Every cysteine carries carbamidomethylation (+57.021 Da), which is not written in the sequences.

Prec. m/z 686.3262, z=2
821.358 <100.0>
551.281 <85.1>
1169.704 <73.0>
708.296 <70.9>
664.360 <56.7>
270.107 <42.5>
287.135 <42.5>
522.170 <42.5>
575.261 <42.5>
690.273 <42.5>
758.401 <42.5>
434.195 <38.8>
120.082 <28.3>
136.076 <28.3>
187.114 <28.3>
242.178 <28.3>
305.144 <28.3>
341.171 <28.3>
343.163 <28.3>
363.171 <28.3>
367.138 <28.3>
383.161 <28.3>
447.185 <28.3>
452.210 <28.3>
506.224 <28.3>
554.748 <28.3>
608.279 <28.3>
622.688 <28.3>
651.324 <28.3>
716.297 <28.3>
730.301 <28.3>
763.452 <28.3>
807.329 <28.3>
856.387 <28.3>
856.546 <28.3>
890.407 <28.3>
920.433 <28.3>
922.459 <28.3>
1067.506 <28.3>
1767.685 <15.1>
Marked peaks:
y3 +QSA: 305.144
y4 +F: 452.210
y5 +V: 551.281
y6 +I: 664.360
y7 +V: 763.452
b6: 708.296
b7 +I: 821.358
b8 +V: 920.433
b9 +F: 1067.506
y3-H2O: 287.135
y4-H2O: 434.195
b6-H2O: 690.273
internal QDV: 343.163
internal FQS: 363.171
internal YQDV: 506.224
imm(F): 120.082
imm(Y): 136.076
Peptide: SDYQDVIVFQSA - 0.90
Molecular formula: C61H90N14O22
Theoretical neutral mass: 1370.6354 Da
Mass error: +1.8 ppm
Matched intensity: 49%
Termini: one end was not made by the enzyme
Stretches of unproven order: S1-D5, Q10-A12

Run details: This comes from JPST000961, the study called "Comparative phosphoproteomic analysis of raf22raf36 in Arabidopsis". This one is from Arabidopsis thaliana. The protein sample was treated with trypsin for digestion. Data acquired on TripleTOF 5600.